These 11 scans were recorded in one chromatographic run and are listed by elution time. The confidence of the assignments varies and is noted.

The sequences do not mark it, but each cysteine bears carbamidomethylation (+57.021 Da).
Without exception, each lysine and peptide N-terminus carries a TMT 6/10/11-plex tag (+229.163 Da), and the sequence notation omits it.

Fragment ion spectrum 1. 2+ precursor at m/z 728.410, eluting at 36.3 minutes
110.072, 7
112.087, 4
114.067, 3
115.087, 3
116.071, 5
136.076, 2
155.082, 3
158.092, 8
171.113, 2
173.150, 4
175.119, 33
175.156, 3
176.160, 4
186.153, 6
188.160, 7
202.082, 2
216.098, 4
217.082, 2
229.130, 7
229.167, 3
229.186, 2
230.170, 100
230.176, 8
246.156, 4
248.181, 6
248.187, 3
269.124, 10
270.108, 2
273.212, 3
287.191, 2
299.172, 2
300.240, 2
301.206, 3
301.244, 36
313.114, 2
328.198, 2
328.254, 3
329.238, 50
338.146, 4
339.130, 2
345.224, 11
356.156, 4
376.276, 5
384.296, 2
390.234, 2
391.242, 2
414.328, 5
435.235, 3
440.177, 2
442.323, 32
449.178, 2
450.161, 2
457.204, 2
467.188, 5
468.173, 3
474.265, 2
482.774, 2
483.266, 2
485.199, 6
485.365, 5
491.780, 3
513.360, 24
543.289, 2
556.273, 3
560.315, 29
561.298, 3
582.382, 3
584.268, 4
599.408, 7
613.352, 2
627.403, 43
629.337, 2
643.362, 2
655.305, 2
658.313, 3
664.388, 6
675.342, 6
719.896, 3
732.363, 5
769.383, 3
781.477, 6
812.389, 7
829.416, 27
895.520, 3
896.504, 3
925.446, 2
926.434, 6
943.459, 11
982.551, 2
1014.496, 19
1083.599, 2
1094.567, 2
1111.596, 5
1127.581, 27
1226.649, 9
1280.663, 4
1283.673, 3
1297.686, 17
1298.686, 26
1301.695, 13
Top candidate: VLANPGNSQ(+0.98)VAR 0.98
Fragment ions:
175.119,y1
246.156,y2
345.224,y3
474.265,y4
561.298,y5
675.342,y6
732.363,y7
829.416,y8
943.459,y9
1014.496,y10
1127.581,y11
329.238,b1
442.323,b2
513.360,b3
627.403,b4
781.477,b6
895.520,b7
982.551,b8
1111.596,b9
158.092,y1-NH3
229.130,y2-NH3
328.198,y3-NH3
543.289,y5-H2O
658.313,y6-NH3
812.389,y8-NH3
925.446,y9-H2O
926.434,y9-NH3
1094.567,b9-NH3
301.244,a1
414.328,a2
485.365,a3
599.408,a4
1083.599,a9
719.896,prec-NH3^2
155.082,PG internal
171.113,VA internal
202.082,NS internal
217.082,SQ(+0.98) internal
269.124,NPG internal
299.172,LAN internal
356.156,PGNS internal
485.199,PGNSQ(+0.98) internal
584.268,PGNSQ(+0.98)V internal
112.087,immonium R-NH3
230.170,intact tag

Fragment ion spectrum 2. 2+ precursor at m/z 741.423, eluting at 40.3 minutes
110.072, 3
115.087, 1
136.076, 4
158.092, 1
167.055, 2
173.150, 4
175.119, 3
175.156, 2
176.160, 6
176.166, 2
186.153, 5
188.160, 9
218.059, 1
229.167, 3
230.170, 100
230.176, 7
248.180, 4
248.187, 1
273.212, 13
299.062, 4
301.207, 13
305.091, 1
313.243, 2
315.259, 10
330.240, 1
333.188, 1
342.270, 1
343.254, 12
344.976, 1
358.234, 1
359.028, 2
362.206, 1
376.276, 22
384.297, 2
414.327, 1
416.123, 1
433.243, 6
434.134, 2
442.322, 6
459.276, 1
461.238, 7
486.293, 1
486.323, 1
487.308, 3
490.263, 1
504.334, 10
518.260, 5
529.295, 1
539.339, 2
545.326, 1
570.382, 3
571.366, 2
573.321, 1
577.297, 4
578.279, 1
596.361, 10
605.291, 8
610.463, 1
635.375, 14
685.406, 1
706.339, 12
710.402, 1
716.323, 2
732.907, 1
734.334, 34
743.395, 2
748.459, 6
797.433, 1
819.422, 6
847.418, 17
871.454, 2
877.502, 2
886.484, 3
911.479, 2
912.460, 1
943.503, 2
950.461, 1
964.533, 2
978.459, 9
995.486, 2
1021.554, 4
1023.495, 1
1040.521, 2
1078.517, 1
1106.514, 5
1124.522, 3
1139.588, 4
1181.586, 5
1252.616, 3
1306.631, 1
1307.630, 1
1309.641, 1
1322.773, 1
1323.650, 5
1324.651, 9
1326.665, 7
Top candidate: IVQN(+0.98)SNGYK 0.75; IVQ(+0.98)NSNGYK 0.20
Positional isomers that this scan does not fully resolve.
Fragment ions (best match):
376.276,y1
539.339,y2
596.361,y3
710.402,y4
797.433,y5
912.460,y6
1040.521,y7
1139.588,y8
343.254,b1
442.322,b2
570.382,b3
685.406,b4
886.484,b6
943.503,b7
1023.495,y7-NH3
315.259,a1
414.327,a2
732.907,prec-NH3^2
136.076,immonium Y
230.170,intact tag

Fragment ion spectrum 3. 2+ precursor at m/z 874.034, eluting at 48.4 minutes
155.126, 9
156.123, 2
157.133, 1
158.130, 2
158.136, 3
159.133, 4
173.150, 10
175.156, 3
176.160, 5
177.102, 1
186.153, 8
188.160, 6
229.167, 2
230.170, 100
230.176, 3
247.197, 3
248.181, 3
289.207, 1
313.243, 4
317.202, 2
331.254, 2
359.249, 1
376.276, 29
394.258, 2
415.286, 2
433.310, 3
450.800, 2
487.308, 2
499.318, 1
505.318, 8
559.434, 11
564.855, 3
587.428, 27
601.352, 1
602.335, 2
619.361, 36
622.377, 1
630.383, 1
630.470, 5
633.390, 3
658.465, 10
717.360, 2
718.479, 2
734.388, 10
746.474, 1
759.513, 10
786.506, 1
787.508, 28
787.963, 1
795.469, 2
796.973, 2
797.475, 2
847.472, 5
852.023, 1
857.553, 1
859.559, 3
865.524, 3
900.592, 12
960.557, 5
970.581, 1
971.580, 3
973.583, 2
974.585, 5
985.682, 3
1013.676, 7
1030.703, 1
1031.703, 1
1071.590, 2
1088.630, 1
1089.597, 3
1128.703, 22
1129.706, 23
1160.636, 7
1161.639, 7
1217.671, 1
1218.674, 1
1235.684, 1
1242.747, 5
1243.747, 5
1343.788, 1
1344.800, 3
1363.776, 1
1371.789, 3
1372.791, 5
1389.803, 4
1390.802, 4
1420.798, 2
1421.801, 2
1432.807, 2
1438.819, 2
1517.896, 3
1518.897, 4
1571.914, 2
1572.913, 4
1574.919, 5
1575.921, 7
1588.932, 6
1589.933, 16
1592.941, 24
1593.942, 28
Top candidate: KAELLDNEK 0.99
Fragment ions:
376.276,y1
505.318,y2
619.361,y3
734.388,y4
847.472,y5
960.557,y6
1089.597,y7
1160.636,y8
587.428,b1
658.465,b2
787.508,b3
900.592,b4
450.800,b4^2
1013.676,b5
1128.703,b6
564.855,b6^2
1242.747,b7
1371.789,b8
359.249,y1-NH3
487.308,y2-H2O
601.352,y3-H2O
602.335,y3-NH3
717.360,y4-NH3
1071.590,y7-H2O
559.434,a1
630.470,a2
759.513,a3
985.682,a5
1343.788,a8
865.524,prec-NH3^2
230.170,intact tag
1129.706,b6 isotope
1161.639,y8 isotope
1243.747,b7 isotope
1372.791,b8 isotope

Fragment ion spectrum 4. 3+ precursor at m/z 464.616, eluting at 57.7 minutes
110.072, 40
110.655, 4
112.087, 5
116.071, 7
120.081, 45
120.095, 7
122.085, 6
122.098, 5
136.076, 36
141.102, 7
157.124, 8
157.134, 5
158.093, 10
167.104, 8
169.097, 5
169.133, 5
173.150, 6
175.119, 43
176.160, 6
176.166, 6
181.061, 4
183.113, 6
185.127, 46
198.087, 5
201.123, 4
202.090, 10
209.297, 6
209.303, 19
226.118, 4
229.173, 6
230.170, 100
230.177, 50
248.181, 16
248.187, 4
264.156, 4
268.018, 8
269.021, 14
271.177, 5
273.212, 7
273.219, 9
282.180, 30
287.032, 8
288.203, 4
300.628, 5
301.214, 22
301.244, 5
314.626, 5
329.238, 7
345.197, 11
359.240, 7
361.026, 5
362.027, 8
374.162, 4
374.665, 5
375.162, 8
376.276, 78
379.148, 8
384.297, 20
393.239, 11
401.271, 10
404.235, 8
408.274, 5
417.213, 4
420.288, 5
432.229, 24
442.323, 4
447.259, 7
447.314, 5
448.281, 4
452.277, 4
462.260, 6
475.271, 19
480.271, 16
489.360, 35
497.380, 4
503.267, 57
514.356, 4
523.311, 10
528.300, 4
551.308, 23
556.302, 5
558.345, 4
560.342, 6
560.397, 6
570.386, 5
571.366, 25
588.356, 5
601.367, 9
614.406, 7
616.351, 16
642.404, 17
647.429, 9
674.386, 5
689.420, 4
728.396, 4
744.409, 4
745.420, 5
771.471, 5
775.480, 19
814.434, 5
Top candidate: DSALQSALK with an M+1 precursor 0.99
Fragment ions:
376.276,y1
489.360,y2
560.397,y3
647.429,y4
345.197,b1
432.229,b2
503.267,b3
616.351,b4
744.409,b5
404.235,a2
475.271,a3
588.356,a4
230.170,intact tag

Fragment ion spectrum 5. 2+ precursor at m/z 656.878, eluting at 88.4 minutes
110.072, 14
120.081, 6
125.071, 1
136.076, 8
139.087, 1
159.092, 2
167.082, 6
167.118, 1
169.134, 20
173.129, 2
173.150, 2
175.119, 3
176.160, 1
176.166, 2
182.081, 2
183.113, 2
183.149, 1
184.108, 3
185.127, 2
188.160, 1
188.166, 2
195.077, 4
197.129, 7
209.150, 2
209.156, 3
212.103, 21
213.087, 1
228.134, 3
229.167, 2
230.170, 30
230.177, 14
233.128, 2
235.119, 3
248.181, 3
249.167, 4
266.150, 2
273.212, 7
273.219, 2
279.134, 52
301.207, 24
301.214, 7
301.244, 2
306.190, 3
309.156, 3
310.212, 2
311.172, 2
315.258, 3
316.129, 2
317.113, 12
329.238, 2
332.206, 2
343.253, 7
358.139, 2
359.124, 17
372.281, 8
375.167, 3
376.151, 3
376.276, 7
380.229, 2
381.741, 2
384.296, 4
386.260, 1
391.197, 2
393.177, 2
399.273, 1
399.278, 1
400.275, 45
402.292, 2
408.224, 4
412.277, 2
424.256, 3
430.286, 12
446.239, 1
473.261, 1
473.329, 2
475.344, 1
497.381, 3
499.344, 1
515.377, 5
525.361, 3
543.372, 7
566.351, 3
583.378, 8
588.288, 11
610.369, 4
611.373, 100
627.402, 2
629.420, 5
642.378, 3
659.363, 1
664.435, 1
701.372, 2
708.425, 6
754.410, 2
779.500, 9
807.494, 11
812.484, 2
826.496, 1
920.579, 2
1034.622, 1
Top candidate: AVPNPVINPY 0.99
Fragment ions:
182.081,y1
279.134,y2
393.177,y3
301.207,b1
400.275,b2
611.373,b4
708.425,b5
807.494,b6
920.579,b7
1034.622,b8
375.167,y3-H2O
376.151,y3-NH3
273.212,a1
372.281,a2
583.378,a4
779.500,a6
169.134,VP-CO internal
184.108,PN-CO internal
197.129,VP internal
212.103,PN internal
228.134,IN internal
309.156,PNP internal
310.212,PVI internal
311.172,VPN internal
408.224,VPNP internal
424.256,NPVI internal
136.076,immonium Y
230.170,intact tag

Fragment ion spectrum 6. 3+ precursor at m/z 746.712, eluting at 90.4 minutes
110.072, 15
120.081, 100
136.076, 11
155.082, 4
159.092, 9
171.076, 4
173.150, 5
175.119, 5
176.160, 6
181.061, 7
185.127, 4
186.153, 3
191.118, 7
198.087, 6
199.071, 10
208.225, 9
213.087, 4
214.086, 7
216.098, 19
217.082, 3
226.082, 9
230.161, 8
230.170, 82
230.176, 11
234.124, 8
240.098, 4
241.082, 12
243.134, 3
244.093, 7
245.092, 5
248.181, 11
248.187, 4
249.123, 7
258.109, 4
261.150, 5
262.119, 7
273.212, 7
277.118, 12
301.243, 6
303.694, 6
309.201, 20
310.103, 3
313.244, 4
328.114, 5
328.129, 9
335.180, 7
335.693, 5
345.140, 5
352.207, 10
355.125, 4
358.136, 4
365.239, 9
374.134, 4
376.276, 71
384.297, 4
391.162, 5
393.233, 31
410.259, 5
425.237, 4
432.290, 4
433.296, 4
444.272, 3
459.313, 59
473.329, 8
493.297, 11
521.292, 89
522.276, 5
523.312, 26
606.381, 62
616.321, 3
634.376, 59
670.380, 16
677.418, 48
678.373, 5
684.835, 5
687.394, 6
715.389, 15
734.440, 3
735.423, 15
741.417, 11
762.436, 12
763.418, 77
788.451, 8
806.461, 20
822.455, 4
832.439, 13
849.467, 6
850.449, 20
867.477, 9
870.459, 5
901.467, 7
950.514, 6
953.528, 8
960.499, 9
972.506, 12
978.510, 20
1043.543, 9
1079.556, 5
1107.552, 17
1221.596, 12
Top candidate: YQLQ(+0.98)SQENFEAFM(+15.99)K 0.85; YQLQSQ(+0.98)ENFEAFM(+15.99)K 0.10
Positional isomers that this scan does not fully resolve.
Fragment ions (best match):
376.276,y1
523.312,y2
670.380,y3
335.693,y3^2
741.417,y4
870.459,y5
393.233,b1
521.292,b2
634.376,b3
763.418,b4
850.449,b5
978.510,b6
1107.552,b7
1221.596,b8
459.313,y2-CH4SO
303.694,y3-CH4SO^2
677.418,y4-CH4SO
806.461,y5-CH4SO
953.528,y6-CH4SO
832.439,b5-H2O
960.499,b6-H2O
365.239,a1
493.297,a2
606.381,a3
735.423,a4
822.455,a5
950.514,a6
1079.556,a7
198.087,SQ-H2O internal
199.071,Q(+0.98)S-H2O internal
216.098,SQ internal
217.082,Q(+0.98)S internal
226.082,EN-H2O internal
234.124,NF-CO internal
240.098,QE-H2O internal
243.134,LQ(+0.98) internal
244.093,EN internal
249.123,FE-CO internal
258.109,QE internal
262.119,NF internal
277.118,FE internal
345.140,Q(+0.98)SQ internal
391.162,ENF internal
120.081,immonium F
136.076,immonium Y
230.170,intact tag

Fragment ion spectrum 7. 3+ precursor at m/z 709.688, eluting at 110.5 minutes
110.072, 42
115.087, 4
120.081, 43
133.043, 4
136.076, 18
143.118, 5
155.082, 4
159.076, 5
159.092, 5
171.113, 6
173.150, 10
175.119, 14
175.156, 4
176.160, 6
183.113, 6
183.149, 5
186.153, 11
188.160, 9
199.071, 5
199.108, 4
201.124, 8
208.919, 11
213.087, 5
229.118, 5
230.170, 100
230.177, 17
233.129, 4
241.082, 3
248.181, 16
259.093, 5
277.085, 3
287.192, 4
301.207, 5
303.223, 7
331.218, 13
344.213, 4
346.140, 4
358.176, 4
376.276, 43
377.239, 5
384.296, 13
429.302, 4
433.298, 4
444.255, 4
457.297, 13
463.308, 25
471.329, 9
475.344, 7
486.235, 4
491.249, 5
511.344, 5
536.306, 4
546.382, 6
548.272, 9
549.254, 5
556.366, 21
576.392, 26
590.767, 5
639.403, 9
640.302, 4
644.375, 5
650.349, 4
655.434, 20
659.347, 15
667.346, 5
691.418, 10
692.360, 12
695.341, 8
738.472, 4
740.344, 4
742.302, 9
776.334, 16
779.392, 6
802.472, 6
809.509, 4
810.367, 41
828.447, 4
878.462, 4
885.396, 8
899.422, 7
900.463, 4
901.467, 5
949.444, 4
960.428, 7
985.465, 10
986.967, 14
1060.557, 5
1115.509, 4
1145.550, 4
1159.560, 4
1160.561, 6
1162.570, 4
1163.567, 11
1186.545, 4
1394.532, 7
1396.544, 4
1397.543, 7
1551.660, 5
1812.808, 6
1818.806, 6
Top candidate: TCGFDFTGAVEDISK and a sodium ion in place of a proton (+21.982 Da), position not fixed by the fragments 0.90
Fragment ions:
376.276,y1
463.308,y2
576.392,y3
691.418,y4
659.347,y10^2
331.218,b1
491.249,b2
548.272,b3
695.341,b4
810.367,b5
1115.509,b8
1186.545,b9
1551.660,b12
303.223,a1
667.346,a4
120.081,immonium F
133.043,immonium C(cam)
230.170,intact tag

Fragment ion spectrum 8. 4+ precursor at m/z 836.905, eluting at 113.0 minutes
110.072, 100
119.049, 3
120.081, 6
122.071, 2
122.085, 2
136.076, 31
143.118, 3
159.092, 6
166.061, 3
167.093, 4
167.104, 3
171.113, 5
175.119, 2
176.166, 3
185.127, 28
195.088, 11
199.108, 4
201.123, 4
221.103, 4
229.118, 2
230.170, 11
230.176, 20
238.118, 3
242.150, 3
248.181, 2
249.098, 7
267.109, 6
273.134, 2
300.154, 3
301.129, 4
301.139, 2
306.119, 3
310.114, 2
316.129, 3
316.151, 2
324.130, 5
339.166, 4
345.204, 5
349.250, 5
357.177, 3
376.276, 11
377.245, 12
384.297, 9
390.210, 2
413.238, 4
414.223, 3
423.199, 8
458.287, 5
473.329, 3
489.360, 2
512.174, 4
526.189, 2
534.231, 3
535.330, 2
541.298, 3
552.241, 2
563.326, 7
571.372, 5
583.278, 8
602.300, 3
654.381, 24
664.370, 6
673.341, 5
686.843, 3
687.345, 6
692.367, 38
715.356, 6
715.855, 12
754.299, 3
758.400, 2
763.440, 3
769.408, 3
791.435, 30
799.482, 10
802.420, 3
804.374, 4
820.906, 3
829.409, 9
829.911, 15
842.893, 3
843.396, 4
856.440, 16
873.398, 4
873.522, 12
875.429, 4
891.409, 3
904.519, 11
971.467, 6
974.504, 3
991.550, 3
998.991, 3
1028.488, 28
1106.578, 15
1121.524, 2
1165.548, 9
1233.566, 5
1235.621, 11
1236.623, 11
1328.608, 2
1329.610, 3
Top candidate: FWEVISDEHAIDSAGTYHGDSHLQ(+0.98)LER with an M+2 precursor 0.50; FWEVISDEHAIDSAGTYHGDSHLQLER with an M+3 precursor 0.05
The extra dalton could be deamidation or an isotope peak.
Fragment ions (best match):
175.119,y1
377.245,b1
563.326,b2
692.367,b3
791.435,b4
904.519,b5
991.550,b6
1106.578,b7
1235.621,b8
686.843,b9^2
390.210,y6-NH3^2
349.250,a1
535.330,a2
664.370,a3
763.440,a4
310.114,HGD internal
316.151,ISD internal
110.072,immonium H
120.081,immonium F
136.076,immonium Y
159.092,immonium W
230.170,intact tag
687.345,b9^2 isotope
1236.623,b8 isotope

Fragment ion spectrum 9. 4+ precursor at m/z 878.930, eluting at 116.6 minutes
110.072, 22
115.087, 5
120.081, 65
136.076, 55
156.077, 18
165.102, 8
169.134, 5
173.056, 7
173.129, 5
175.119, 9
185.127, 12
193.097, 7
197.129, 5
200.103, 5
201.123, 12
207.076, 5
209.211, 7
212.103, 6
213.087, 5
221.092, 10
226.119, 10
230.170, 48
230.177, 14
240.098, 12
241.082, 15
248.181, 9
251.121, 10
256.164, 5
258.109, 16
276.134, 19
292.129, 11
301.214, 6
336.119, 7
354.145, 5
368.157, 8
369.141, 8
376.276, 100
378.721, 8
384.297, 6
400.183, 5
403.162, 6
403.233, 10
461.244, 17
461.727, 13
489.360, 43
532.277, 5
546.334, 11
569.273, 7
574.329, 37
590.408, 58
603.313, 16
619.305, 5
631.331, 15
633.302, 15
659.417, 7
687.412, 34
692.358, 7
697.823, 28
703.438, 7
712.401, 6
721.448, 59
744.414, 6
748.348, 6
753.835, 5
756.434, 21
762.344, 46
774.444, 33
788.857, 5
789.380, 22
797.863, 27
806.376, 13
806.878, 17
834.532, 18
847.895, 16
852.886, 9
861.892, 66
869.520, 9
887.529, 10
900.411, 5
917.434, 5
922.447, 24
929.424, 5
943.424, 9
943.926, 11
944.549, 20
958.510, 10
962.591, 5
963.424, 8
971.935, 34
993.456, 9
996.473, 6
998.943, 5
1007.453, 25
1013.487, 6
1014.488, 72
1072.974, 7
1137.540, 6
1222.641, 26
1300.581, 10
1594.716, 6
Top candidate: ERYEDSQQEEAQYGAMFQEQLMTLK with an M+2 precursor 0.98
Fragment ions:
376.276,y1
489.360,y2
590.408,y3
721.448,y4
834.532,y5
962.591,y6
922.447,b5
461.727,b5^2
1137.540,b7
569.273,b7^2
633.302,b8^2
697.823,b9^2
762.344,b10^2
1594.716,b11
797.863,b11^2
861.892,b12^2
943.424,b13^2
971.935,b14^2
1007.453,b15^2
1072.974,b16^2
703.438,y4-H2O
753.835,b10-NH3^2
788.857,b11-H2O^2
852.886,b12-H2O^2
963.424,b14-NH3^2
998.943,b15-NH3^2
193.097,YG-CO internal
200.103,AQ internal
221.092,YG internal
240.098,QE-H2O internal
258.109,QE internal
276.134,FQ internal
292.129,QY internal
120.081,immonium F
136.076,immonium Y
230.170,intact tag
943.926,b13^2 isotope

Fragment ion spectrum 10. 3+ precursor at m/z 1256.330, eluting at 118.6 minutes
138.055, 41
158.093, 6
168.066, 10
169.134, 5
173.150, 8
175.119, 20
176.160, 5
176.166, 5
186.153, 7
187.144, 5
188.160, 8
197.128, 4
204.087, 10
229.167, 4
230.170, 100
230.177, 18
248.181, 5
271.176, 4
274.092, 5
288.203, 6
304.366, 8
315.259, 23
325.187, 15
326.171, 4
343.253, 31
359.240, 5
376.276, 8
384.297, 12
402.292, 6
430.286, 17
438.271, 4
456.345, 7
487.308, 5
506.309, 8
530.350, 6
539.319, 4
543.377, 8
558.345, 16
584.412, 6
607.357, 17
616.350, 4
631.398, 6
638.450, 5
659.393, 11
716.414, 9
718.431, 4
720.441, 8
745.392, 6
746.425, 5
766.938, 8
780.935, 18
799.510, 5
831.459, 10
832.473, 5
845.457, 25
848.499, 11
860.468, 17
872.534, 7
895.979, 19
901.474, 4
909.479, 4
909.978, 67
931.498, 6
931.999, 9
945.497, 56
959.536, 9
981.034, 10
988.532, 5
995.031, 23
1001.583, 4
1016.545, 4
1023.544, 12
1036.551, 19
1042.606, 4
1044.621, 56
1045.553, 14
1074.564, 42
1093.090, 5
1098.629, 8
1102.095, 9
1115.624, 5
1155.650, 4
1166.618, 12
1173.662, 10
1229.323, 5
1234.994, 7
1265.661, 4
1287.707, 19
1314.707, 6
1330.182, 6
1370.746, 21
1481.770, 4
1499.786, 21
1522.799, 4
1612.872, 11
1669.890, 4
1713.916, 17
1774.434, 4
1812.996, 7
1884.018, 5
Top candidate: LSQTSNVDKEEEAVTIEM(+15.99)NEPVQLTFALR with an M+1 precursor 0.99
Fragment ions:
175.119,y1
288.203,y2
359.240,y3
506.309,y4
607.357,y5
720.441,y6
848.499,y7
1044.621,y9
1173.662,y10
1287.707,y11
343.253,b1
430.286,b2
558.345,b3
659.393,b4
746.425,b5
860.468,b6
959.536,b7
1074.564,b8
716.414,b9^2
780.935,b10^2
845.457,b11^2
909.978,b12^2
945.497,b13^2
995.031,b14^2
1045.553,b15^2
1102.095,b16^2
1166.618,b17^2
158.093,y1-NH3
271.176,y2-NH3
1155.650,y10-H2O
1370.746,y12-CH4SO
1499.786,y13-CH4SO
1612.872,y14-CH4SO
1713.916,y15-CH4SO
1812.996,y16-CH4SO
1884.018,y17-CH4SO
1036.551,b15-H2O^2
1093.090,b16-H2O^2
315.259,a1
402.292,a2
530.350,a3
631.398,a4
718.431,a5
832.473,a6
169.134,PV-CO internal
197.128,PV internal
325.187,PVQ internal
326.171,EPV internal
438.271,PVQL internal
487.308,KE internal
539.319,PVQLT internal
616.350,KEE internal
745.392,KEEE internal
230.170,intact tag

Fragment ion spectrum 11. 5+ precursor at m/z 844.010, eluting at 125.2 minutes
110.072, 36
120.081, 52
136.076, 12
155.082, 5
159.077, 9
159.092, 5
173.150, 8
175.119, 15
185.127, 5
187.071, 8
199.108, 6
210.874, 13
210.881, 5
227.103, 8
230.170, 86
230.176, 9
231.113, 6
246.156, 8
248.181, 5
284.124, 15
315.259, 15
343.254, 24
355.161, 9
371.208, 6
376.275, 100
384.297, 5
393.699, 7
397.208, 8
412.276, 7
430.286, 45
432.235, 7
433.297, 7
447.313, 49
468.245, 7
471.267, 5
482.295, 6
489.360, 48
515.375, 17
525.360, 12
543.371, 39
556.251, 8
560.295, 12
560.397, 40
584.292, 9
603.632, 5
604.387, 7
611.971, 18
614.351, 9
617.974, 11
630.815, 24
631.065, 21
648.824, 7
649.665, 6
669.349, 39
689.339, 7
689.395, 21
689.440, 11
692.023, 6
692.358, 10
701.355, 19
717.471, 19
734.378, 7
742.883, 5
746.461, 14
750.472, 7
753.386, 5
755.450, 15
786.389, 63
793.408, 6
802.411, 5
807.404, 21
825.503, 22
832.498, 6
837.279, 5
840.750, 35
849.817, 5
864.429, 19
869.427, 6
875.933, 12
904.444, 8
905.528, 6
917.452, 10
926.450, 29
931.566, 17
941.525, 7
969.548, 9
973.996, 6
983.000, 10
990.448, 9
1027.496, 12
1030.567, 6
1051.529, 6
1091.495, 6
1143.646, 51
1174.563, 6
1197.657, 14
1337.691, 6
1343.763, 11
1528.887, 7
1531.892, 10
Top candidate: ERPEISPPSDFEHTIHVGFDAVTGEFTGM(+15.99)PEQWAR with an M+1 precursor 0.99
Fragment ions:
175.119,y1
246.156,y2
432.235,y3
560.295,y4
689.339,y5
786.389,y6
393.699,y6^2
990.448,y8
1091.495,y9
371.208,b4^2
941.525,b6
471.267,b6^2
1337.691,b10
669.349,b10^2
742.883,b11^2
807.404,b12^2
875.933,b13^2
584.292,b13^3
926.450,b14^2
617.974,b14^3
983.000,b15^2
1051.529,b16^2
701.355,b16^3
734.378,b17^3
753.386,b18^3
802.411,b19^3
840.750,b20^3
864.429,b21^3
869.427,y7-CH4SO
1027.496,y9-CH4SO
1174.563,y10-CH4SO
917.452,b14-H2O^2
973.996,b15-H2O^2
355.161,PEQ internal
110.072,immonium H
120.081,immonium F
159.092,immonium W
230.170,intact tag

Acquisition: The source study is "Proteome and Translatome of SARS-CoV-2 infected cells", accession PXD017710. Sample source (organism): Homo sapiens. Sample details: run type: fraction series; material: cells; fraction: 4. Protease: trypsin. Note that the data were acquired on Q Exactive HF with HCD fragmentation.